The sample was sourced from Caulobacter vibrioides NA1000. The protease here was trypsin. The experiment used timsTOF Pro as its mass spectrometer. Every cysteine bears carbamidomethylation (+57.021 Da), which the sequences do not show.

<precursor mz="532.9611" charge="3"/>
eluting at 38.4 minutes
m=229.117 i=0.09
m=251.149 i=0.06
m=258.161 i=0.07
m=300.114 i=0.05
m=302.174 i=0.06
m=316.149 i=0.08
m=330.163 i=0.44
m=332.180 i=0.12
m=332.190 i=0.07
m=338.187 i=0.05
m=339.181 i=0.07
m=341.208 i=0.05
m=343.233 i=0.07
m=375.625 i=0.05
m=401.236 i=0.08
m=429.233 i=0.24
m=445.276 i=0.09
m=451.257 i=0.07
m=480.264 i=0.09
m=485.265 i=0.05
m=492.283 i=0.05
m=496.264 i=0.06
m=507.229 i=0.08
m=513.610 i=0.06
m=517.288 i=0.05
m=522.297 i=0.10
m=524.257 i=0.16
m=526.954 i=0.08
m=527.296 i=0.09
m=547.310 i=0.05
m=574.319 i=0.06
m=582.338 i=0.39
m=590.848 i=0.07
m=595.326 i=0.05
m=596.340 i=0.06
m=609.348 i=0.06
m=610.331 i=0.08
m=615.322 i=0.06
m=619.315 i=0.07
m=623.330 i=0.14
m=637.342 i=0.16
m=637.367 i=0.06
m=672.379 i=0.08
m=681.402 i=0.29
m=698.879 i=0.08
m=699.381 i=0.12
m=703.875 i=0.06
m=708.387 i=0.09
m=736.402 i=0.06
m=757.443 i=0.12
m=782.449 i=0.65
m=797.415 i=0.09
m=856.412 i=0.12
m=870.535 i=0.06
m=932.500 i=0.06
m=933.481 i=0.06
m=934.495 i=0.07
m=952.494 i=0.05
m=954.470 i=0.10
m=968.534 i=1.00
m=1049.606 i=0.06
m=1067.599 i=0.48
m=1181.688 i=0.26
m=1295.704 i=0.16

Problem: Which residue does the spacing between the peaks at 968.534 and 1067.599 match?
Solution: A difference of 99.065 is observed; it matches valine (V), residue mass 99.068.

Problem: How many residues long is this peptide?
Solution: It has 14 residues.

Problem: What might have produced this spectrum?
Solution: TVTDIVWTVHLANK 99%

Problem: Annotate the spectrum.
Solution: y8 968.534, y7 782.449, y9 1067.599, int. TDI 330.163, y5 582.338, y6 681.402, int. VTDI 429.233, int. WTVH 524.257, y11 1295.704, y12 2+ iso1 699.381, precursor-NH3 3+ 527.296, b7-H2O 797.415, int. DI 229.117, y4 445.276, precursor-H2O 3+ 526.954, int. VTD 316.149, y12 2+ 698.879, y10 2+ 590.848, y3 332.190, int. HL 251.149, y9-H2O 1049.606, b3 302.174, y6 2+ 341.208